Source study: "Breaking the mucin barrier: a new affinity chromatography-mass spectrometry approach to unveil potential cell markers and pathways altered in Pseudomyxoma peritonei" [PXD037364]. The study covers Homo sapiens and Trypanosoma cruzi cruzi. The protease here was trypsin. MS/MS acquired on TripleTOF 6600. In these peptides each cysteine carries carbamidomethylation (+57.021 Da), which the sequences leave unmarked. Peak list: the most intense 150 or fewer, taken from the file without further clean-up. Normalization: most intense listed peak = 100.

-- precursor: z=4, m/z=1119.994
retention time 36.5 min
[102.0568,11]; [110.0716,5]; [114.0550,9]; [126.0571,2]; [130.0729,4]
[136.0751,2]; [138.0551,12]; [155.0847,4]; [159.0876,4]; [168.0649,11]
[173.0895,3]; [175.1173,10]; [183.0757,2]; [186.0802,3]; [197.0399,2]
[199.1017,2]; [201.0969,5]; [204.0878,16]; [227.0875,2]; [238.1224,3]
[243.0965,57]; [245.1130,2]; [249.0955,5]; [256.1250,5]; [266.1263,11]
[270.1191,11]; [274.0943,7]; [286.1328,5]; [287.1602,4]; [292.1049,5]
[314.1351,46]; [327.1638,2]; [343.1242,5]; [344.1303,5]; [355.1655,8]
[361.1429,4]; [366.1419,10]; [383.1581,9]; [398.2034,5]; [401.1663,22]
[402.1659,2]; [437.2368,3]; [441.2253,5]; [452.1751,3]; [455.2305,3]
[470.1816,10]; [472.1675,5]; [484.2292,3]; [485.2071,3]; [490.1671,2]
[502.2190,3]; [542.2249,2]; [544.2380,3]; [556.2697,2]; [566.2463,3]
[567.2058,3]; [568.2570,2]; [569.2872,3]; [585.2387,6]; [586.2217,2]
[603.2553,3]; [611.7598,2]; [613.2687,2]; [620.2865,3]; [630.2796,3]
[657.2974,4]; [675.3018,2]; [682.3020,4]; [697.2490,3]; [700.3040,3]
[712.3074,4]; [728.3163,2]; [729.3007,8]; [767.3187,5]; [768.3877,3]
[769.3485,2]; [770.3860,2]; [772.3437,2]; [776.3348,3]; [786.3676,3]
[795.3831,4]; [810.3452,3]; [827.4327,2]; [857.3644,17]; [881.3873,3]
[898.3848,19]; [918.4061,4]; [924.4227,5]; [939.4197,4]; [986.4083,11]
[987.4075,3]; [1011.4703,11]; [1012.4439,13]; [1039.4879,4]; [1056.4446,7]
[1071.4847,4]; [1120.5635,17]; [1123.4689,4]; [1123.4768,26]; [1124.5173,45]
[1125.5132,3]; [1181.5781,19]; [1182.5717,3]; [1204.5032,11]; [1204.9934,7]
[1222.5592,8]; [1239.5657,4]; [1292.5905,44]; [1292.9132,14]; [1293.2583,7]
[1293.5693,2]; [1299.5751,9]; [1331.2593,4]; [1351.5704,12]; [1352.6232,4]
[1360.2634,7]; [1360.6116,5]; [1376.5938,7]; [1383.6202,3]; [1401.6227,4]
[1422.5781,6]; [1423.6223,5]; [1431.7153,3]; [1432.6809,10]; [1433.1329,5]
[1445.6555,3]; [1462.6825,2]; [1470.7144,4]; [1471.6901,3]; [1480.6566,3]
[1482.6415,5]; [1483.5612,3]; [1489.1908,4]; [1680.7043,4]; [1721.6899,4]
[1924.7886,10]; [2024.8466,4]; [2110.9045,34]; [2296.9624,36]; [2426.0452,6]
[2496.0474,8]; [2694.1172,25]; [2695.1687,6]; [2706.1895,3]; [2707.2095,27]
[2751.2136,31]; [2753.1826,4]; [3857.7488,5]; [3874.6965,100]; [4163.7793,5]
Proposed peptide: (ac)-AEASSDPGAEEREELLGPTAQWSVEDEEEAVHEQCQHER
Match confidence: 99%
Modifications: acetylation on the N-terminus | Chemical formula: C184H278N54O75S | Theoretical neutral mass: 4475.9320 Da | Matched intensity: 47% | Bond coverage: 25 of 38 | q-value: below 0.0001 | Protein: Lymphocyte-specific protein 1 (LSP1, P33241) | Protein's organism: Homo sapiens | Order taken from the database: S5-D6, P7-E14, P18-T19, A20-Q21, H37-E38
Ions assigned: 175.1173 y1, 441.2253 y3, 569.2872 y4, 729.3007 y5, 857.3644 y6, 986.4083 y7, 1123.4689 y8, 1222.5592 y9, 1293.5693 y10, 776.3348 y12++, 1680.7043 y13, 898.3848 y14++, 1924.7886 y15, 1012.4439 y16++, 2110.9045 y17, 2296.9624 y18, 2496.0474 y20, 2694.1172 y22, 2751.2136 y23, 1489.1908 y25++, 3874.6965 y33, 4163.7793 y36, 114.0550 b1, 243.0965 b2, 314.1351 b3, 401.1663 b4, 603.2553 y9-NH3++, 767.3187 y12-H2O++, 1204.5032 y19-NH3++, 1423.6223 y24-H2O++, 1480.6566 y25-NH3++, 3857.7488 y33-NH3, 383.1581 b4-H2O, 470.1816 b5-H2O, 1483.5612 b14-NH3, 266.1263 int QH, 327.1638 int GPTA, 398.2034 int PTAQ, 544.2380 int EERE, 110.0716 H immonium, 402.1659 b4 13C, 987.4075 y7 13C